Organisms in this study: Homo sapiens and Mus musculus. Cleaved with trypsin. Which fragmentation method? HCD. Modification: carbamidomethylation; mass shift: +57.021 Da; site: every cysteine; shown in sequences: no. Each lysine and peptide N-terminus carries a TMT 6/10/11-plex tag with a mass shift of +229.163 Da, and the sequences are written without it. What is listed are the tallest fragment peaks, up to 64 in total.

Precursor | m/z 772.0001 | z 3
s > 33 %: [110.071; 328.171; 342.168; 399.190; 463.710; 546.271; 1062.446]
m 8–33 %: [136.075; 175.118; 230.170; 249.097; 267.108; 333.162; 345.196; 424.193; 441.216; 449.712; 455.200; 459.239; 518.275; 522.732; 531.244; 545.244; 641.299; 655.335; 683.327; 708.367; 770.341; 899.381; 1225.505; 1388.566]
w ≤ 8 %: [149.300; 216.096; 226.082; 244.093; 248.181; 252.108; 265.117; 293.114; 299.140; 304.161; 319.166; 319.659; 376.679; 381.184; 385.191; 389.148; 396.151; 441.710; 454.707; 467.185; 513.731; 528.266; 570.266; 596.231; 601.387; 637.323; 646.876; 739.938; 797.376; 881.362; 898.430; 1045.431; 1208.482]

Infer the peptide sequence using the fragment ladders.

Precursor at m/z 772.0001 and 3+, hence neutral mass 2312.978 Da.

Start at 19.018 (water plus a proton) and follow the y series from the C-terminus:
y1 175.118: +156.100 = R
y2 304.161: +129.043 = E
y3 441.216: +137.055 = H
y4 570.266: +129.050 = E
y5 641.299: +71.033 = A
y6 770.341: +129.042 = E
y7 899.381: +129.040 = E
y8 1062.446: +163.065 = Y
y9 1225.505: +163.059 = Y
y10 1388.566: +163.061 = Y
The last y ion falls 925.42 short of MH+, which corresponds to an open gap

The b series is read from the N-terminus and starts from a proton (1.007):
b1 345.196: +344.189 = D with the terminal +229.16
b2 459.239: +114.043 = N
b3 546.271: +87.032 = S
b4 683.327: +137.056 = H
b5 797.376: +114.049 = N

Between the cleavages of b 797.376 and y 1388.566, by the precursor mass: 129.05 = E

The spectrum matches DNSHNEYYYEEAEHER, whose calculated mass is 2312.977 Da.

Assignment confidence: 0.99
Interpreted peaks: b(6)++ (463.710) | b(5)++ (399.190) | b(3)+ (546.271) | b(4)++ (342.168) | Imm-H (110.071) | y(8)+ (1062.446) | y(9)+ (1225.505) | b(4)+ (683.327) | y(1)+ (175.118) | y(7)+ (899.381) | y(3)+ (441.216) | y(5)+ (641.299) | Imm-Y (136.075) | a(3)+ (518.275) | y(6)+ (770.341) | intact tag (230.170) | b(2)+ (459.239) | b(1)+ (345.196) | b(7)++ (545.244) | a(4)+ (655.335) | b(6)-NH3++ (455.200) | y(3)-NH3+ (424.193) | int(EH) (267.108) | y(10)+ (1388.566) | b(4)-H2O++ (333.162) | int(EH-H2O) (249.097) | int(NE) (244.093) | y(9)-NH3+ (1208.482) | b(6)-H2O++ (454.707) | int(EY-CO) (265.117) | int(NE-H2O) (226.082) | int(EAEH) (467.185) | b(3)-H2O+ (528.266) | int(NE-CO) (216.096) | y(4)+ (570.266) | y(2)+ (304.161) | int(HN) (252.108) | b(5)+ (797.376) | int(EHE) (396.151) | int(EY) (293.114)